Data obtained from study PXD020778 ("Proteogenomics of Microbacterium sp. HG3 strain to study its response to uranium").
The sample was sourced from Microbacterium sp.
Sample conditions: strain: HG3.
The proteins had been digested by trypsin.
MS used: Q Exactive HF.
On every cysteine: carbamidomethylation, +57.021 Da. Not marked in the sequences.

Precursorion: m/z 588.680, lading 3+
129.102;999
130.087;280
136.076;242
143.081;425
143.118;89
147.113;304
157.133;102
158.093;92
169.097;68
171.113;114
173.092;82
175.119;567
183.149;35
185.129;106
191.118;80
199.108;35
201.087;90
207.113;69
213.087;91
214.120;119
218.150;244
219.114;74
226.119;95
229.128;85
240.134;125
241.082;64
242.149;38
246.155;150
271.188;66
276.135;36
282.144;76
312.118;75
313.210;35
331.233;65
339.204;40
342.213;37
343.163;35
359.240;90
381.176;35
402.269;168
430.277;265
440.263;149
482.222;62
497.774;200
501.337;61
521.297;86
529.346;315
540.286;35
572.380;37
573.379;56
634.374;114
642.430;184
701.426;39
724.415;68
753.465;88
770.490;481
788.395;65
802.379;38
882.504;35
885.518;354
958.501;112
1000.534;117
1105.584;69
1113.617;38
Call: RRPQLLDDQLVALAR, probability 99%
Calculated mass: 1763.0166 Da
Share of listed intensity explained: 47%
Bonds covered: 11 of 14
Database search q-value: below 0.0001
Measured neutral mass: 1763.018 Da
Order not shown by the fragments: P3-L5
Fragment ions:
  143.12 int. VA-CO
  157.13 int. AL-CO
  158.09 y1-NH3
  171.11 int. VA
  175.12 y1
  185.13 int. AL
  226.12 int. PQ
  229.13 y2-NH3
  242.15 int. QL
  246.16 y2
  313.21 b2
  339.20 int. PQL
  342.21 y3-NH3
  359.24 y3
  430.28 y4
  440.26 b7++
  497.77 b8++
  521.30 b4-NH3
  529.35 y5
  634.37 b5-NH3
  642.43 y6
  753.47 y7-NH3
  770.49 y7
  885.52 y8
  1000.53 y9
  1105.58 b9-NH3
  1113.62 y10